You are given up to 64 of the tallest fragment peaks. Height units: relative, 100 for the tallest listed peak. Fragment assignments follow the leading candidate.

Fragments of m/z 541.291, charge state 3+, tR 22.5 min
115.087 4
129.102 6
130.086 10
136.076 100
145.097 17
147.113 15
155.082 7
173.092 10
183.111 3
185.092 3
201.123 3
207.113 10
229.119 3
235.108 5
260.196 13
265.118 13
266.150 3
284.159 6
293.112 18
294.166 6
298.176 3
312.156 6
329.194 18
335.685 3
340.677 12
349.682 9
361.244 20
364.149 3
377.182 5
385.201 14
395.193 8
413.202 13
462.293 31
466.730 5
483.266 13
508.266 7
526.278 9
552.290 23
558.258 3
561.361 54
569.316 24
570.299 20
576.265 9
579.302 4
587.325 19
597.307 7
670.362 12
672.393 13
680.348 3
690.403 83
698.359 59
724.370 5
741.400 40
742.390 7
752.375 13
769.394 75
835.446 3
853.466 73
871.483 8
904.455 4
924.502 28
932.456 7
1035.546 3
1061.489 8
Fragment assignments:
  147.113 y1
  260.196 y2
  361.244 y3
  462.293 y4
  561.361 y5
  690.403 y6
  853.466 y7
  924.502 y8
  173.092 b2
  329.194 b3
  483.266 b5
  570.299 b6
  698.359 b7
  349.682 b7++
  769.394 b8
  385.201 b8++
  932.456 b9
  466.730 b9++
  1061.489 b10
  129.102 y1-H2O
  130.086 y1-NH3
  672.393 y6-H2O
  835.446 y7-H2O
  155.082 b2-H2O
  552.290 b6-H2O
  680.348 b7-H2O
  340.677 b7-H2O++
  752.375 b8-NH3
  145.097 a2
  670.362 a7
  741.400 a8
  183.111 internal-VT-H2O
  201.123 internal-VT
  207.113 internal-AY-CO
  229.119 internal-EV
  235.108 internal-AY
  265.118 internal-YE-CO
  293.112 internal-YE
  364.149 internal-AYE
  136.076 imm Y
Peptide: TARPGSQAYEVTTIK
Match confidence: 99%
Formula: C70H116N20O24; Matched intensity: 84%; Bond coverage: 12 of 14; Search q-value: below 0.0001; Protein match: Dipeptidyl-peptidase V (SMACR_04565, A0A8S9A5Q7); Species: Sordaria macrospora; Measured neutral mass: 1620.851 Da; Residues whose order the peaks leave open: T1-A2, P4-G5

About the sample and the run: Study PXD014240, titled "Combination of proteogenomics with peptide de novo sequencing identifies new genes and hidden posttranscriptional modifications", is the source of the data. Sampled organism(s): Sordaria macrospora. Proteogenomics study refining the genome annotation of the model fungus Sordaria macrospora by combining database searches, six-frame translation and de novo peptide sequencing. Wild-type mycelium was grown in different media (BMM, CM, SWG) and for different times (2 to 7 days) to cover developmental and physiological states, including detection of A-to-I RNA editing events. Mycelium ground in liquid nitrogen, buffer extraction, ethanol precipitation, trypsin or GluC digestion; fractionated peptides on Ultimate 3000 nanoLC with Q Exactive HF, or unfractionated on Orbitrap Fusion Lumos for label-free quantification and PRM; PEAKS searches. Experimental condition: strain: R19027 (wild type); genotype: wild type; genome: PRJNA391581; material: mycelium; time: 7 days; medium: BMM liquid medium; method: trypsin digestion, pH 8. Proteins were cut into peptides with trypsin.